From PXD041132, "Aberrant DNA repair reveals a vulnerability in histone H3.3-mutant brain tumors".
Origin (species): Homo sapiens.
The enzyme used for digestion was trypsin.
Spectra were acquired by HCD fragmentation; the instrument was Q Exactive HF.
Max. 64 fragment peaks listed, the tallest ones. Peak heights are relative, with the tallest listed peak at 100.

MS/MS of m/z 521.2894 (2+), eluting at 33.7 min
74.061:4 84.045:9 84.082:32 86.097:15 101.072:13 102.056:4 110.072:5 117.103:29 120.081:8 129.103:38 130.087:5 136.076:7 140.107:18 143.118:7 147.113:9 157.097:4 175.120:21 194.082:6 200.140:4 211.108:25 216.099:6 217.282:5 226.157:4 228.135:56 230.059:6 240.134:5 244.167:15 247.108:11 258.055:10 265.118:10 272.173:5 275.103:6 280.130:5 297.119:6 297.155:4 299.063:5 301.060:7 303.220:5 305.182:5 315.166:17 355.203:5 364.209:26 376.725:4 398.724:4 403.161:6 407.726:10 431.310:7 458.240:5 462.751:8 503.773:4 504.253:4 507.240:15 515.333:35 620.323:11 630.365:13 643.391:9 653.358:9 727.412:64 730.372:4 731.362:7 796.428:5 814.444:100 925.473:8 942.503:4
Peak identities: 84.045 is immonium Q-NH3 | 101.072 is immonium Q | 129.103 is GV-CO internal | 157.097 is GV internal | 175.120 is y1+ | 200.140 is a2+ | 211.108 is b2-NH3+ | 216.099 is QS internal | 228.135 is b2+ | 297.155 is b3-H2O+ | 315.166 is b3+ | 355.203 is y6-H2O++ | 364.209 is y6++ | 398.724 is y7-H2O++ | 407.726 is y7++ | 462.751 is y8-H2O++ | 515.333 is y4+ | 630.365 is y5+ | 727.412 is y6+ | 796.428 is y7-H2O+ | 814.444 is y7+ | 925.473 is y8-NH3+ | 942.503 is y8+
Potential peptides:
1. VQSPDGVK[Propionyl]R, probability 80%
Observed mass: 1040.564 Da